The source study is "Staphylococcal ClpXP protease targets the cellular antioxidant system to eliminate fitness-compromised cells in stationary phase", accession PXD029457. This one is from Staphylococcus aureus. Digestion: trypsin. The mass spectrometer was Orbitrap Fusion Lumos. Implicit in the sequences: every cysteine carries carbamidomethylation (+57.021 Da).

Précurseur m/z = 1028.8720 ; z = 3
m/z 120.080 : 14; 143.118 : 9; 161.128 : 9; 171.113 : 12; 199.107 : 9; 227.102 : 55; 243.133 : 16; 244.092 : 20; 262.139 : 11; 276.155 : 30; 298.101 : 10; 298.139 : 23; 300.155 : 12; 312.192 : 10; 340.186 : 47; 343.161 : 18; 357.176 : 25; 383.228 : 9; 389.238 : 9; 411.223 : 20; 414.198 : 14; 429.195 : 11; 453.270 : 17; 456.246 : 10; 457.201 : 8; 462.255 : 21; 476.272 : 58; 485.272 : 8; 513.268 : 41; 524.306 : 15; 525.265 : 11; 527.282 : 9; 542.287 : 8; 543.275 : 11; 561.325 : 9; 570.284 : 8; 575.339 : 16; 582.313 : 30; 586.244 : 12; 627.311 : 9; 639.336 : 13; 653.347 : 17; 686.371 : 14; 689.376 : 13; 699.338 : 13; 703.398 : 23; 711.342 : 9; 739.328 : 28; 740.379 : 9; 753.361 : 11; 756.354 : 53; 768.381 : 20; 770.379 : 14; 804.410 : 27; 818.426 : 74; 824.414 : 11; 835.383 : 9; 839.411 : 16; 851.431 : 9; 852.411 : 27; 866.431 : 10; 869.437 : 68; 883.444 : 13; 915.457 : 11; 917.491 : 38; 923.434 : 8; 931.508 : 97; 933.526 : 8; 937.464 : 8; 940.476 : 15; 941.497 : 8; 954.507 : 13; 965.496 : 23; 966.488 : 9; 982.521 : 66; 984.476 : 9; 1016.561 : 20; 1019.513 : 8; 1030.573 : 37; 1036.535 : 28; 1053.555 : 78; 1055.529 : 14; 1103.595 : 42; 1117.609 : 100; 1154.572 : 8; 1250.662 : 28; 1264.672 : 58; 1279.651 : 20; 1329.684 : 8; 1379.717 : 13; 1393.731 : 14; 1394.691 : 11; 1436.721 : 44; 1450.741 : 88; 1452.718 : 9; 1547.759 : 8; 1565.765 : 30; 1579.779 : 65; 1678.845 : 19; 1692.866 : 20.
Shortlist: unassigned